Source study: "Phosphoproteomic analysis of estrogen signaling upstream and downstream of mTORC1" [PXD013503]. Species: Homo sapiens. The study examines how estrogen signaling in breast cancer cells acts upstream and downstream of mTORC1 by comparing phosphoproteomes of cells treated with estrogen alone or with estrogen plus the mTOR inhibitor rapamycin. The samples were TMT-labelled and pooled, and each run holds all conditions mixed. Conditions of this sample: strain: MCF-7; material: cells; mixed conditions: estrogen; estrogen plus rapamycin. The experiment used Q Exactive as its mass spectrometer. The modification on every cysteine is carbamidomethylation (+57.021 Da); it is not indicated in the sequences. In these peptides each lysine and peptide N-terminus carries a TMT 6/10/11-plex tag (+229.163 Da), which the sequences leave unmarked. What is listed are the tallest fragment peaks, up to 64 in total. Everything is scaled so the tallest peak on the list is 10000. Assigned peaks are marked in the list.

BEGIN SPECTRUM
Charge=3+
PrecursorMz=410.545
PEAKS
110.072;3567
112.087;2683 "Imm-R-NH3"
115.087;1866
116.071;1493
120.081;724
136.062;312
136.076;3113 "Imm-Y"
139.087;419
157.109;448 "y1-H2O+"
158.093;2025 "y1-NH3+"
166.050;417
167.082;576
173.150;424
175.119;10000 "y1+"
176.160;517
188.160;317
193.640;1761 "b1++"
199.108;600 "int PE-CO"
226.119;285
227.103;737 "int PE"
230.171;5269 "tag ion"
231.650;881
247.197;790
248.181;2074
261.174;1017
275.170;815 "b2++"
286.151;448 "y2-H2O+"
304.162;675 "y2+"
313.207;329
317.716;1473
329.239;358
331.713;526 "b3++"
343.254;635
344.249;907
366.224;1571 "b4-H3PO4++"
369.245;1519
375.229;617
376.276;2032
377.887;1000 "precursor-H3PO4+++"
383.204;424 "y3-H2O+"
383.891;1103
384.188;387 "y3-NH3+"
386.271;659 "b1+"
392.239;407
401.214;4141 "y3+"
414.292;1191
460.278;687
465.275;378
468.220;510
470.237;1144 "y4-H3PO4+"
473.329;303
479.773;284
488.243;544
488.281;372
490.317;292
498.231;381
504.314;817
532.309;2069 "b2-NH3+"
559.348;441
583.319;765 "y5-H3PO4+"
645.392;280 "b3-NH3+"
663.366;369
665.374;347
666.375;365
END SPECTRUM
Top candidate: RYLS(ph)PER (99%)
PTMs: phosphorylation on S4
Elemental formula: C48[13C]4H86N14[15N]O17P
Monoisotopic mass: 1228.6168 Da
Precursor neutral mass: 1228.613 Da
Stretches of unproven order: none